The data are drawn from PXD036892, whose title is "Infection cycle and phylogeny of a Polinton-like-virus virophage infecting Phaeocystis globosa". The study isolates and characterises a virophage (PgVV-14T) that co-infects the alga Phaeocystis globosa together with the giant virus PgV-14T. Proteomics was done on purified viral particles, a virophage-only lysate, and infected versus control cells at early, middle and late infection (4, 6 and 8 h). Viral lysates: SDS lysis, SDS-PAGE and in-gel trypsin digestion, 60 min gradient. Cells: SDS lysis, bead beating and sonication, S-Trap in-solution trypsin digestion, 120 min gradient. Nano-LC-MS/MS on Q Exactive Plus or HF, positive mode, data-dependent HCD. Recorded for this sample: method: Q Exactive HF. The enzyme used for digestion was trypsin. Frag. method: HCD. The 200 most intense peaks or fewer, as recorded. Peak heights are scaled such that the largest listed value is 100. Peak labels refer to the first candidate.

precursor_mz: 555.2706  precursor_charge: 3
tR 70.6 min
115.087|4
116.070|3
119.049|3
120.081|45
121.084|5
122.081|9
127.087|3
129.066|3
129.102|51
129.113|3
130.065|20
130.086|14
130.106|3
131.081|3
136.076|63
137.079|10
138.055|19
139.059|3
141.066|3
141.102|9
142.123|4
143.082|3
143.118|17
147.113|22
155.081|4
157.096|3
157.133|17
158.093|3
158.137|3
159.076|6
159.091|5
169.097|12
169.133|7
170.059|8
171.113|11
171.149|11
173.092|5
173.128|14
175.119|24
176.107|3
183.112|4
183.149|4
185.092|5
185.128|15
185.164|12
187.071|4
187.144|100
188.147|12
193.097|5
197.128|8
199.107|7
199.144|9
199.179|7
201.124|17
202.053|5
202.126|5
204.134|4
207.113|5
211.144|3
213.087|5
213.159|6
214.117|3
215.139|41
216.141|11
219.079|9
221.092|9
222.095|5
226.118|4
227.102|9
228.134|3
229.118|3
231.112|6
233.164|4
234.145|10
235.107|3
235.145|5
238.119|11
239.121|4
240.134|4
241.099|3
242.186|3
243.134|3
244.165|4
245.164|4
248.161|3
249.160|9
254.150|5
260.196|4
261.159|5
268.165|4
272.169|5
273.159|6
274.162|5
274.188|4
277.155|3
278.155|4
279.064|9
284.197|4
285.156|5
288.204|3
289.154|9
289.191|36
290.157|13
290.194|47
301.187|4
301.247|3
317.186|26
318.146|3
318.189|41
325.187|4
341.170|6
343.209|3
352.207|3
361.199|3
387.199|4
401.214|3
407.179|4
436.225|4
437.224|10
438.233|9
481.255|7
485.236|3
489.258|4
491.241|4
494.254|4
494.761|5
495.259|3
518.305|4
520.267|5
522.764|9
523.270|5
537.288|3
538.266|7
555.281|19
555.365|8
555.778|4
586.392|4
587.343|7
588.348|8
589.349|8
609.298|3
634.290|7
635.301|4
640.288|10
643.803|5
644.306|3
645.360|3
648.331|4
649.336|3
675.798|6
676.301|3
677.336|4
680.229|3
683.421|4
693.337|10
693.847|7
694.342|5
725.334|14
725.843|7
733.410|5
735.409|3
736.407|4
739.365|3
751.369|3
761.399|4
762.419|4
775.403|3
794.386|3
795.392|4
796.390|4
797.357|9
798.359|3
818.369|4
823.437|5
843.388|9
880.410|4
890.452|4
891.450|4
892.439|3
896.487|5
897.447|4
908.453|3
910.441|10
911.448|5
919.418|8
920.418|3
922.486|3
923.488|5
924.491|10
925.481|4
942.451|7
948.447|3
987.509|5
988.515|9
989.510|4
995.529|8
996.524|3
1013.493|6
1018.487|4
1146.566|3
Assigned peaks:
ion	m/z
y1 +K	147.113
y2 +S	234.145
y4 +GF	438.233
y8	818.369
y9 +T	919.418
y10 +V	1018.487
y12++ +NM[+15.9949]	640.288
y13++ +A	675.798
y14++ +V	725.334
b2 +TL	215.139
y1-H2O	129.102
y1-NH3	130.086
y13-CH4SO++	643.803
y14-CH4SO++	693.337
b2-H2O	197.128
a2	187.144
int. LVA	284.197
int. VAN	285.156
immonium F	120.081
immonium F iso1	121.084
a2 iso1	188.147
b2 iso1	216.141
y13-CH4SO++ iso1	644.306
y13++ iso1	676.301
y9 iso1	920.418
Matches:
* TLVANM[+15.9949]VTGVSDGFSK and a sodium ion in place of a proton (+21.982 Da), position not fixed by the fragments (about even)